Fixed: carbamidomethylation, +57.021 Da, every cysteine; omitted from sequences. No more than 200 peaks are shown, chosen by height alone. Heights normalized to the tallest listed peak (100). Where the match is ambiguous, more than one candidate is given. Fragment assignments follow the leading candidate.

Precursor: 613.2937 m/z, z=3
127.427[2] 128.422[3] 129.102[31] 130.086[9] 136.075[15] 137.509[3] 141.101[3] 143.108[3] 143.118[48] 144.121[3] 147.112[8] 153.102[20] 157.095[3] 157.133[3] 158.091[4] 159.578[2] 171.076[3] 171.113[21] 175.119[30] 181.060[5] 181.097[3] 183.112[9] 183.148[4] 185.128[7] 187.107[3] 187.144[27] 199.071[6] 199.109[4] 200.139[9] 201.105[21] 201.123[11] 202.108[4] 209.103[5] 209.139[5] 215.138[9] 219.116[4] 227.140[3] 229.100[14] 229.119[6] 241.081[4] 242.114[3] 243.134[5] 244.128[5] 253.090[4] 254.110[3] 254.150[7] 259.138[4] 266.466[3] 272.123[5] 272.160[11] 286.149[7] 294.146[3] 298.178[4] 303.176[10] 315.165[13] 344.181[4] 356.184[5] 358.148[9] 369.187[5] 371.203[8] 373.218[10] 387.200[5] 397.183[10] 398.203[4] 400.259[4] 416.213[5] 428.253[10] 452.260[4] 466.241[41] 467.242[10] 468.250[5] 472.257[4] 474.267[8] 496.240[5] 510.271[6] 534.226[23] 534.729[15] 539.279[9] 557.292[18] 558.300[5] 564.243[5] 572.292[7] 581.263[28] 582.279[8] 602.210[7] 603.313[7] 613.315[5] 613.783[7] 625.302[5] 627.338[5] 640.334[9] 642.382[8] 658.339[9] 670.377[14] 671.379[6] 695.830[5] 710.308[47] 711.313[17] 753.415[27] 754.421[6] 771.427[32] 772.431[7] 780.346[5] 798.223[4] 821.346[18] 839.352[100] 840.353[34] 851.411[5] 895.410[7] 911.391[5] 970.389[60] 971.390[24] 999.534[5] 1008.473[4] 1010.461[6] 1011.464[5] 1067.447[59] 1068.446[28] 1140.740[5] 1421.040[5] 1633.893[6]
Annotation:
- 136.075: immonium Y
- 158.091: y1-17
- 171.113: TP-28 internal
- 175.119: y1
- 181.097: TP-18 internal
- 183.112: b2-17
- 187.144: LT-28 internal
- 199.109: TP internal
- 200.139: b2
- 201.105: PM-28 internal
- 201.123: DI-28 internal
- 202.108: PM-28 internal iso1
- 215.138: LT internal
- 229.100: PM internal
- 229.119: DI internal
- 243.134: IE internal
- 244.128: KD internal
- 286.149: y2-17
- 303.176: y2
- 315.165: b3
- 344.181: ELT internal
- 428.253: b4
- 466.241: y3
- 467.242: y3 iso1
- 534.226: y8^2
- 534.729: y8^2 iso1
- 539.279: b5-18
- 557.292: b5
- 564.243: y4-17
- 581.263: y4
- 602.210: PMEED internal
- 642.382: a6
- 670.377: b6
- 671.379: b6 iso1
- 710.308: y5
- 711.313: y5 iso1
- 753.415: b7-18
- 754.421: b7-18 iso1
- 771.427: b7
- 772.431: b7 iso1
- 821.346: y6-18
- 839.352: y6
- 840.353: y6 iso1
- 970.389: y7
- 971.390: y7 iso1
- 1067.447: y8
- 1068.446: y8 iso1
Proposed peptide: AKDIELTPMEEDYQR
Posterior probability: 0.99
Chemical formula: C78H124N20O29S; Share of listed intensity explained: 65%; Bonds covered: 13 of 14; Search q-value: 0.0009; Taxon: Pseudoramibacter alactolyticus

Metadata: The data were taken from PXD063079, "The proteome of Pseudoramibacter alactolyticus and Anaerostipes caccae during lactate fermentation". Species listed for the study: Anaerostipes caccae and Pseudoramibacter alactolyticus. Sample conditions: material: cells; time: mid-exponential phase. The proteins underwent trypsin digestion. Spectra were recorded on Q Exactive using HCD fragmentation.